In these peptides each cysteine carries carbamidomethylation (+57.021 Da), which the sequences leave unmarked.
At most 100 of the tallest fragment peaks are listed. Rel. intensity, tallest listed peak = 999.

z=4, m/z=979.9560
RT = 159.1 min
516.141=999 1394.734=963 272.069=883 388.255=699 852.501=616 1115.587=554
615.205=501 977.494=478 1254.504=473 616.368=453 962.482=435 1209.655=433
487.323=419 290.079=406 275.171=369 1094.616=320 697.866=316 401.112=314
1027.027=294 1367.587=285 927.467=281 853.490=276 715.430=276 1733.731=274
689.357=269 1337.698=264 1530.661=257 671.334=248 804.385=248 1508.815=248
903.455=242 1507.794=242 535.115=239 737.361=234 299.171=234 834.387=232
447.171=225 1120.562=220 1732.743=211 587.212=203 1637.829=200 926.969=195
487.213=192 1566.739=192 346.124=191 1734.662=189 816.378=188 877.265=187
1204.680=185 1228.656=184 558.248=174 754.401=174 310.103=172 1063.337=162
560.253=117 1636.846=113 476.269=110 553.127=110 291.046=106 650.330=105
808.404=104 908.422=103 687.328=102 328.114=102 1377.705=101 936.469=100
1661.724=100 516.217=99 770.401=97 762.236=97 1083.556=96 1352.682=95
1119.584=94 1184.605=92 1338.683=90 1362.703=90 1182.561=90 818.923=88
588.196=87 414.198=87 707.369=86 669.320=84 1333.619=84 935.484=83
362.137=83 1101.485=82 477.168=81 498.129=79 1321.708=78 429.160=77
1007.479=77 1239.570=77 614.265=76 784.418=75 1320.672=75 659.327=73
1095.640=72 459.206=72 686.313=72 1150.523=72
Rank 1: ECEDVM[Oxidation]DWINDKEAIVTSEELGQDLEHVEVLQK
Estimated probability: 0.99
Elemental formula: C166H262N42O63S2 | Theoretical neutral mass: 3915.8030 Da | Error: -2.1 ppm | Explained intensity: 57% | Cleavages seen: 17 of 32 | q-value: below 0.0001 | Source protein: Spectrin alpha chain, non-erythrocytic 1 (Sptan1, P16546) | Location: 157-189 | Species: Mus musculus | Observed mass: 3915.795 Da | Residues the ladder does not order: E1-C2, E3-A14, S18-E19, L25-E26, Q32-K33
Assigned peaks:
- 275.17: y2
- 388.26: y3
- 487.32: y4
- 616.37: y5
- 715.43: y6
- 852.50: y7
- 1094.62: y9
- 1209.66: y10
- 1337.70: y11
- 1394.73: y12
- 697.87: y12^2
- 1507.79: y13
- 754.40: y13^2
- 1636.85: y14
- 818.92: y14^2
- 926.97: y16^2
- 977.49: y17^2
- 1027.03: y18^2
- 1083.56: y19^2
- 290.08: b2
- 1320.67: y11-NH3
- 1377.71: y12-NH3
- 689.36: y12-NH3^2
- 272.07: b2-H2O
- 401.11: b3-H2O
- 516.14: b4-H2O
- 615.21: b5-H2O
- 762.24: b6-H2O
- 877.27: b7-H2O
- 1063.34: b8-H2O
- 1734.66: b14-NH3
- 299.17: LGQ internal
- 328.11: SEE-H2O internal
- 346.12: SEE internal
- 362.14: DVM[Oxidation] internal
- 414.20: LGQD internal
- 447.17: TSEE internal
- 459.21: SEEL internal
- 487.21: NDKE internal
- 927.47: y16^2+i

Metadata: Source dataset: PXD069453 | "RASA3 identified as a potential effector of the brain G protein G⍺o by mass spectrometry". Taxon: Mus musculus. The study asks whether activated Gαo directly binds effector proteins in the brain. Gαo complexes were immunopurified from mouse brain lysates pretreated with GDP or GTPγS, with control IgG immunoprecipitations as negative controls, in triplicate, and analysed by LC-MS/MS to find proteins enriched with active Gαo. Sample conditions: material: whole brain lysate immunoprecipitate; treatment: anti-Gαo IP, GTPγS; dose: 100 µM nucleotide; extract: gel plug in-gel tryptic digest. Digestion was done with trypsin. Note that the instrument was Q Exactive Plus.